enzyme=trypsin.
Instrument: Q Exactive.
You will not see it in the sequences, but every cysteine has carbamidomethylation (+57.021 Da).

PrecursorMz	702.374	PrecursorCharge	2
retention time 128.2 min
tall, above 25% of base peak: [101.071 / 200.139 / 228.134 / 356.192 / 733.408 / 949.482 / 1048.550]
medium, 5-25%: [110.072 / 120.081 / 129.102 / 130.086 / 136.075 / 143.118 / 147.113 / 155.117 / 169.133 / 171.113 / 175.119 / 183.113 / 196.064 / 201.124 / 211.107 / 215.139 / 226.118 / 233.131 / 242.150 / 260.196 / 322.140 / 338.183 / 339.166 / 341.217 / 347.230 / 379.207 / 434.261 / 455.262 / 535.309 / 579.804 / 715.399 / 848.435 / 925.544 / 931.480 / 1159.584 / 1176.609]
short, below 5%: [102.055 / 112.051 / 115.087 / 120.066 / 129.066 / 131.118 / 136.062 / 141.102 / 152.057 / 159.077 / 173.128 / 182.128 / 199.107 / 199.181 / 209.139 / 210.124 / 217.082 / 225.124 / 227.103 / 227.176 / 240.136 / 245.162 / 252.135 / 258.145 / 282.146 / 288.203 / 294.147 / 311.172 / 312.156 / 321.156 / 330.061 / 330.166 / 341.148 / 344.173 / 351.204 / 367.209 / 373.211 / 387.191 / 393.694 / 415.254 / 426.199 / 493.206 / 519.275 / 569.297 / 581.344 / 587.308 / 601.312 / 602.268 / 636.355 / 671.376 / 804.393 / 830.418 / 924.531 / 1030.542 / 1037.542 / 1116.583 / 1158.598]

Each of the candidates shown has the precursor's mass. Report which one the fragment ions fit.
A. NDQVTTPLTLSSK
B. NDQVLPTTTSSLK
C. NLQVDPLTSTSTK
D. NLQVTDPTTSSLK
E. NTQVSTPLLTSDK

NLQVTDPTTSSLK (D). Looking at matched b and y ions, we get 3 for A, 6 for B, 7 for C, 15 for D and 1 for E.

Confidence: 99%
Peak identities:
- 733.408: y7
- 200.139: a2
- 949.482: y9
- 356.192: b3
- 1048.550: y10
- 101.071: immonium Q
- 228.134: b2
- 848.435: y8
- 129.102: y1-H2O
- 183.113: VT-H2O internal
- 1159.584: y11-NH3
- 579.804: y11-H2O 2+
- 147.113: y1
- 1176.609: y11
- 242.150: LQ internal
- 339.166: b3-NH3
- 535.309: y5
- 434.261: y4
- 171.113: PT-CO internal
- 130.086: y1-NH3
- 715.399: y7-H2O
- 201.124: VT internal
- 347.230: y3
- 260.196: y2
- 338.183: b3-H2O
- 455.262: b4
- 211.107: b2-NH3
- 341.217: LQV internal
- 931.480: y9-H2O
- 1030.542: y10-H2O
- 199.107: PT internal
- 636.355: y6
- 173.128: VT-CO internal
- 367.209: y7 2+
- 1158.598: y11-H2O
- 210.124: b2-H2O
- 217.082: TD internal
- 830.418: y8-H2O